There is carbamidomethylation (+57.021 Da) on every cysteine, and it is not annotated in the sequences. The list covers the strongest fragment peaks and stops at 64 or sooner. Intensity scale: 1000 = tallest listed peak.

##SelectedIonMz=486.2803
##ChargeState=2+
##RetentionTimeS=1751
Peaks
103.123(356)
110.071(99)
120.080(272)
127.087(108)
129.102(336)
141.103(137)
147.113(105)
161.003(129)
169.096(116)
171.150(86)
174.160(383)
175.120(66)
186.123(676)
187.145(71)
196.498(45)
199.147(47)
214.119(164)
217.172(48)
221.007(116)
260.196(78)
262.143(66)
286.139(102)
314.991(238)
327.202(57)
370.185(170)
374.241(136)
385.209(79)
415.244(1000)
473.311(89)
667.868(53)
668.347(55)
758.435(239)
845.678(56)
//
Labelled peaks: a(2) at 186.123, y(1)-H2O at 129.102, y(7) at 758.435, b(2) at 214.119, y(3) at 374.241, y(1) at 147.113, internal-GDI at 286.139, y(4) at 473.311, internal-VGDI at 385.209, y(2) at 260.196, internal-IVN at 327.202
Peptide: NVGDIVNLK (prob. 0.99)
Modifications: none | Molecular formula: C42H74N12O14 | Calculated mass: 970.5447 Da | Explained intensity: 36% | Measured neutral mass: 970.546 Da

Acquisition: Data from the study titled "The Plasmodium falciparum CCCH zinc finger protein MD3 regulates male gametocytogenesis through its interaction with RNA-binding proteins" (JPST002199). Recorded for this sample: organism: Plasmodium falciparum. The proteins underwent trypsin digestion. Fragmentation = HCD.